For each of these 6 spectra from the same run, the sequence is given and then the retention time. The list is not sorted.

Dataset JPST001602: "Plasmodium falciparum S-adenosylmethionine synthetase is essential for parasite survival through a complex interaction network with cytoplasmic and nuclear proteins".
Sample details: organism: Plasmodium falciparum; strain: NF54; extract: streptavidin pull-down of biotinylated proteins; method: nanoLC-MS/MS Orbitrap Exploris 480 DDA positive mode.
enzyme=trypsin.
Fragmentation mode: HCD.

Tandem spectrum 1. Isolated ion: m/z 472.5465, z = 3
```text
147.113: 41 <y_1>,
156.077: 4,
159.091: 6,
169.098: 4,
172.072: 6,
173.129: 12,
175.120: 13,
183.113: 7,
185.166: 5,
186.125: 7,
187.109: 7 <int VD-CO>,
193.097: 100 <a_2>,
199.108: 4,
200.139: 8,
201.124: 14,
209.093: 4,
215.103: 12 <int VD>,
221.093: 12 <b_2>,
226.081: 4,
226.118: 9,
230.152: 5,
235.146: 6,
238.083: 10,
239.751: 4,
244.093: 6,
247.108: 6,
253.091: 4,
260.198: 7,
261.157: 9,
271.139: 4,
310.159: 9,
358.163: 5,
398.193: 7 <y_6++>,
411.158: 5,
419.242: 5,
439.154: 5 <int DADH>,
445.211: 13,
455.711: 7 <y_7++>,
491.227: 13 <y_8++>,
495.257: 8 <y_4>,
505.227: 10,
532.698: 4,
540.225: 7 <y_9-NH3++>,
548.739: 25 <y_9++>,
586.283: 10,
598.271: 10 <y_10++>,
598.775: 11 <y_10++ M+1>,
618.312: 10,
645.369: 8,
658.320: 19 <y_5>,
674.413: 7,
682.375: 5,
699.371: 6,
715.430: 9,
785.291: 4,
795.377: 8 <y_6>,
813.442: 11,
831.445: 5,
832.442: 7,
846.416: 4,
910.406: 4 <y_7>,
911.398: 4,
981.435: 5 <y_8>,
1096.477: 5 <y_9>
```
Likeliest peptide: GYVDADHYSNFK, near certain, 99%
tR = 20.7 min

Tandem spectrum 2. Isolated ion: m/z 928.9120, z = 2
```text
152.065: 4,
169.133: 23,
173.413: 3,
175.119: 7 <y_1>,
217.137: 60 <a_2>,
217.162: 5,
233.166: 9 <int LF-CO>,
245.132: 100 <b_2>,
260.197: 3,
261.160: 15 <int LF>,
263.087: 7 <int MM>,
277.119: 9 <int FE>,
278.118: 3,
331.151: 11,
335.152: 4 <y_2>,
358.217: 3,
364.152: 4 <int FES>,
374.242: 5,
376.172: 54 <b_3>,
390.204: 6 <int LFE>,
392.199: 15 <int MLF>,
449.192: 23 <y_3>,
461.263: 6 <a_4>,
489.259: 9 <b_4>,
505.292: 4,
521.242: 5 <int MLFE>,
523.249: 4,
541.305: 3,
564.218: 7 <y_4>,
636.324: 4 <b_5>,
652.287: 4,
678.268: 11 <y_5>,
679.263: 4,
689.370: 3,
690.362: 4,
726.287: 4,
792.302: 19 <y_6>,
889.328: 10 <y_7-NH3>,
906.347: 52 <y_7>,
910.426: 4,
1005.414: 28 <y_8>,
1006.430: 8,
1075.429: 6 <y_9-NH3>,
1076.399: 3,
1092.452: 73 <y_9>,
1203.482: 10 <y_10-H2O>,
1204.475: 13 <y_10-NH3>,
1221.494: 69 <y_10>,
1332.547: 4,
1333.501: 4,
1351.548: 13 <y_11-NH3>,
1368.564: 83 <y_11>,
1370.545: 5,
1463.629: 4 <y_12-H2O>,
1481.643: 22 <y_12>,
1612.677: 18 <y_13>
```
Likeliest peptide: LMMLFESVNNNDNC(+57.02)R, near certain, 99%
tR = 34.6 min

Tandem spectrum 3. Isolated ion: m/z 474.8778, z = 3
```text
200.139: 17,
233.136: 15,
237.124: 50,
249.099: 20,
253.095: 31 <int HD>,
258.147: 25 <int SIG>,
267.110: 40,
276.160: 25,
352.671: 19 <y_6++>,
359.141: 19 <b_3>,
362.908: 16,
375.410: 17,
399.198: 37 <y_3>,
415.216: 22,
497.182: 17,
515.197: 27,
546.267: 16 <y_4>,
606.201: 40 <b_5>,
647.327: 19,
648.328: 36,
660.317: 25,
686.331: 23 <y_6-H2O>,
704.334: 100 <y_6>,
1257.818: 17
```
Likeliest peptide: C(+57.02)PTC(+57.02)SIGTFHDK, near certain, 99%
tR = 18.9 min

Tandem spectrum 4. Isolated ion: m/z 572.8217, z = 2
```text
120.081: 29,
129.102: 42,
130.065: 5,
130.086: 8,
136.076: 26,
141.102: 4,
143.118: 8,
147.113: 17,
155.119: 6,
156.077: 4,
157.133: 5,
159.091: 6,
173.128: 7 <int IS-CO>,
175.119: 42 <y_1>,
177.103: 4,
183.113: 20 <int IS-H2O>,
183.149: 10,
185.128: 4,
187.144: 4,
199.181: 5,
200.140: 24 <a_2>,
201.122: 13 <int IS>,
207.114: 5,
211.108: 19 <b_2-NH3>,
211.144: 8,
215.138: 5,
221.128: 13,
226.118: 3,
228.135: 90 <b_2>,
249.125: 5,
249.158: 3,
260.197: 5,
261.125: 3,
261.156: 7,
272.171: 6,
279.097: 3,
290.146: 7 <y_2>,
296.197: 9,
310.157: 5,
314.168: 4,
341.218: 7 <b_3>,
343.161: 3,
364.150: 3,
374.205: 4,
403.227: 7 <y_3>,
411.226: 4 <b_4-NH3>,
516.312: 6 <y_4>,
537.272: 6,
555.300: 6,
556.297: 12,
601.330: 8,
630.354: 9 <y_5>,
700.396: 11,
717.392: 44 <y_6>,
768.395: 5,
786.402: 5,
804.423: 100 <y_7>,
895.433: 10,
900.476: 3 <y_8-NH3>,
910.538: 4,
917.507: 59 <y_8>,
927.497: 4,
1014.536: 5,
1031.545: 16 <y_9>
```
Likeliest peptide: LNISSNLLDR, near certain, 99%
tR = 29.5 min

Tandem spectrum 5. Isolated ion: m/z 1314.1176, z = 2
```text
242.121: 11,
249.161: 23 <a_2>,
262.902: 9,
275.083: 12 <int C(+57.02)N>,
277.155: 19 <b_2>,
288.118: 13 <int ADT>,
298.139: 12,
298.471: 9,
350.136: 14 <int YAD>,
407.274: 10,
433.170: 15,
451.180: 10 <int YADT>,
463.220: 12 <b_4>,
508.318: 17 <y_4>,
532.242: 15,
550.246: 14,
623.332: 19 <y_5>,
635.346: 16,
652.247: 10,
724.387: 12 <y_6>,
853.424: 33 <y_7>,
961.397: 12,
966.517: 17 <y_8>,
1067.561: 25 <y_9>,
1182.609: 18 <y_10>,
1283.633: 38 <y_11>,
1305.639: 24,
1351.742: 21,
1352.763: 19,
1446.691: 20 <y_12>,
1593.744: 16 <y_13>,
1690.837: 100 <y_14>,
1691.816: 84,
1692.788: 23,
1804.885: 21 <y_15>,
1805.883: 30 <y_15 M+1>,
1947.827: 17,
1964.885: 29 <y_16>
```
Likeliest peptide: IYADTVC(+57.02)NPFYTDTLETDTFLK, near certain, 99%
tR = 40.7 min

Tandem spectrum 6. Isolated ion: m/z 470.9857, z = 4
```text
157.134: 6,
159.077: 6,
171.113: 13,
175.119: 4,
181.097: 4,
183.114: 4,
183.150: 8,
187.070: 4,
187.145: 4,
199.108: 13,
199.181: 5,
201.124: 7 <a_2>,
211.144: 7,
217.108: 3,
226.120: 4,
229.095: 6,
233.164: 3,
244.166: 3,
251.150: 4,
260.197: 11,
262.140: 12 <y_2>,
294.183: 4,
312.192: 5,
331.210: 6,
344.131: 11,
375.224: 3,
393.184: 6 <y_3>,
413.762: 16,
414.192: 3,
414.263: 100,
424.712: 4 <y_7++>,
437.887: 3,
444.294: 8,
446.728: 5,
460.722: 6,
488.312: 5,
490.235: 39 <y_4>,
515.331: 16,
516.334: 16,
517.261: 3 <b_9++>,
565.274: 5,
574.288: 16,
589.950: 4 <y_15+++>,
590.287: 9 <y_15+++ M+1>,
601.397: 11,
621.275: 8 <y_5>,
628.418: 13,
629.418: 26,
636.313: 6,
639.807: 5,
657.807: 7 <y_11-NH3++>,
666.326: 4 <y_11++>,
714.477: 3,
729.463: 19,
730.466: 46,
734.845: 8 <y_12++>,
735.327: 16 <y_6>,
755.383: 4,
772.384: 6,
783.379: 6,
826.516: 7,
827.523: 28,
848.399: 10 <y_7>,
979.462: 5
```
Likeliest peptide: IDAIHQAFHLNMPMDK, near certain, 99%
Likely also present: IPTLAIGVR/2 at m/z 470.30, with y_1 175.12, b_2 211.14, b_3 312.19, y_3 331.21, y_4 444.29, y_5 515.33, y_6 628.42, y_7 729.46, y_8 826.52
tR = 31.2 min